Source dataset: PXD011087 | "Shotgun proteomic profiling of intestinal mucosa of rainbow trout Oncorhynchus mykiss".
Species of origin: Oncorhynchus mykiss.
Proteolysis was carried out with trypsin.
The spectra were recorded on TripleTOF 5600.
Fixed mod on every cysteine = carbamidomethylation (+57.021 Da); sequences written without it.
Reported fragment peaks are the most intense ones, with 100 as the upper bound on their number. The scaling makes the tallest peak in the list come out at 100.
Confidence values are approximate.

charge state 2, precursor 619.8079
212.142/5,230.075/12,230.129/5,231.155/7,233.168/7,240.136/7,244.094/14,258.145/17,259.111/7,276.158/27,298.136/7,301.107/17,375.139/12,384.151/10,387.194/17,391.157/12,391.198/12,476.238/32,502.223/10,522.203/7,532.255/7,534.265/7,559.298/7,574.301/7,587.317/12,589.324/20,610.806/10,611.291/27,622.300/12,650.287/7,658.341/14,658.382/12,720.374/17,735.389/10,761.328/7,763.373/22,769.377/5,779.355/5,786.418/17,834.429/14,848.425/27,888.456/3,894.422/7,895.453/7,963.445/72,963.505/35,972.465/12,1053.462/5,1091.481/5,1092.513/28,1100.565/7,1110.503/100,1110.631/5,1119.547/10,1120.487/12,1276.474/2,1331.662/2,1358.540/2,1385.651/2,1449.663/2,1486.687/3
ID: KFDQMLAEEK - 99%
Molecular formula: C54H87N13O18S; Calculated monoisotopic mass: 1237.6013 Da; Observed mass: 1237.601 Da; Residues whose order the peaks leave open: F2-D3
Peak annotations:
- y9, 1110.503
- b8, 963.445
- y4, 476.238
- b9, 1092.513
- y7, 848.425
- precursor-NH3++, 611.291
- y2, 276.158
- b6, 763.373
- y5, 589.324
- y2-H2O, 258.145
- y3-H2O, 387.194
- y6, 720.374
- b7, 834.429
- int(DQ), 244.094
- b3, 391.198
- b4-NH3, 502.223
- a6, 735.389
- precursor-H2O++, 610.806
- b5, 650.287
- int(FDQM), 522.203